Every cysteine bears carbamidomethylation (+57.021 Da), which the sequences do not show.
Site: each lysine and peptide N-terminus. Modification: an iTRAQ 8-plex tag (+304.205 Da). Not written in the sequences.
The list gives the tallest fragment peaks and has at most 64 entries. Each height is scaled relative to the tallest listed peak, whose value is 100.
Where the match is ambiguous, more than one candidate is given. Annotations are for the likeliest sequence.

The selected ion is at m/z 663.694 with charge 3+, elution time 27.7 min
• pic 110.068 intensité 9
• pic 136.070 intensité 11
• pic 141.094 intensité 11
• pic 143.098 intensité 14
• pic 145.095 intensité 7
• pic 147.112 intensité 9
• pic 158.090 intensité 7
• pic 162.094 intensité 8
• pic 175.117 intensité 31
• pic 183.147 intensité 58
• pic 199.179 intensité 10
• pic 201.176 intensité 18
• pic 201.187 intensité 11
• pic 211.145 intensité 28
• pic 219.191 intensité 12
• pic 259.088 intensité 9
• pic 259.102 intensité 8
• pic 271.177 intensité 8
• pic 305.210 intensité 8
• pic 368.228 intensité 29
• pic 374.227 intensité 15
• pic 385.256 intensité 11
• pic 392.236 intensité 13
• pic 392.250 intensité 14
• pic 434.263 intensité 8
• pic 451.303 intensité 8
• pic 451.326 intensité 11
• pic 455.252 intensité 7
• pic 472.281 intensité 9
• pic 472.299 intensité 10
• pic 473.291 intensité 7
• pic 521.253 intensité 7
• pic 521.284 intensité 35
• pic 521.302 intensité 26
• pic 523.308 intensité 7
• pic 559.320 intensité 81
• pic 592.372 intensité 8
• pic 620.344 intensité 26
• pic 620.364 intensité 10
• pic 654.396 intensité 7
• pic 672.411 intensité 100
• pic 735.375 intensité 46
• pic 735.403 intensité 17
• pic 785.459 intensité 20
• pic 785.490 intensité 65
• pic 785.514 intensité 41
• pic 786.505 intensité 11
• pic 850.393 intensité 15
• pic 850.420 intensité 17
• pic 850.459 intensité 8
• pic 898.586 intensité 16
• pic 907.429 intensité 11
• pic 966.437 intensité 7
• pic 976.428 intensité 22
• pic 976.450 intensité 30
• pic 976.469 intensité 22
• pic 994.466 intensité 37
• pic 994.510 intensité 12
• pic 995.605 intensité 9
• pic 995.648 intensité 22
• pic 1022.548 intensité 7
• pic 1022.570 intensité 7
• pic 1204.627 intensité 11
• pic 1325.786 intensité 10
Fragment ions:
175.117	y1
385.256	y3
472.281	y4
559.320	y5
672.411	y6
785.490	y7
898.586	y8
995.605	y9
392.250	b1
521.284	b2
620.364	b3
735.375	b4
850.420	b5
907.429	b6
994.466	b7
158.090	y1-NH3
271.177	y2-NH3
368.228	y3-NH3
455.252	y4-NH3
654.396	y6-H2O
976.450	b7-H2O
592.372	a3
211.145	PI internal
305.210	cleaved tag
Top candidate: SEVDN(deam)GSPIIISSPLR (0.99)
Mods: deamidation on N5 | Chemical formula: C79[13C]7H145N22[15N]O30 | Intensity explained: 53% | Backbone bonds with an ion: 14 of 15 | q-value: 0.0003 | Precursor neutral mass: 1988.060 Da | Order not shown by the fragments: P14-L15

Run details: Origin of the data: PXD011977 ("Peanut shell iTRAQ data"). The sample comes from Arachis hypogaea. The sample: run type: fraction series; material: shell; extract: high-pH reversed-phase peptide fraction; itraq channels: mixed treatment conditions. Digestion enzyme: trypsin. Data were collected on TripleTOF 5600.